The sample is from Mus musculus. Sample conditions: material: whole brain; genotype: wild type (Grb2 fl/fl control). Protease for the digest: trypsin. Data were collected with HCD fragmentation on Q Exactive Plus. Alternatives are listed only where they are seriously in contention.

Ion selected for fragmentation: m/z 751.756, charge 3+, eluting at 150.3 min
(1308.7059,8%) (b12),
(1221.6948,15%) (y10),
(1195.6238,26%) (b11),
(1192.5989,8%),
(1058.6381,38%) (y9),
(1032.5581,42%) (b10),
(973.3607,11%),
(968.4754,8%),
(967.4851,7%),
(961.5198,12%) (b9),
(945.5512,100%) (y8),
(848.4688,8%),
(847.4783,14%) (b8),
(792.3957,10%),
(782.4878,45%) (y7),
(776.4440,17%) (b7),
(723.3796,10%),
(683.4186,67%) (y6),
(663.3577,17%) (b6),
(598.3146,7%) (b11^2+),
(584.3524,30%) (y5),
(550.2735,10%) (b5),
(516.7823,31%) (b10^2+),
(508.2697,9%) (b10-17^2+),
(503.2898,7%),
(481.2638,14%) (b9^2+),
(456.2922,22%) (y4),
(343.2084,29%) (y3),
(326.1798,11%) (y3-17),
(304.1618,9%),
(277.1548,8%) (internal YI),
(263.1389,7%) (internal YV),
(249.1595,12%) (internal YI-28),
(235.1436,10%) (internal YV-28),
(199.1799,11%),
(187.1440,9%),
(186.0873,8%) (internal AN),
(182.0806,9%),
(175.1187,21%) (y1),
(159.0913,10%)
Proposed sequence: NQHGLLLANAYIYVVQLPAR - 99%
Molecular formula: C104H165N29O27
Monoisotopic mass: 2252.2430 Da
Precursor neutral mass: 2252.246 Da
Residues the ladder does not order: N1-L5, P18-A19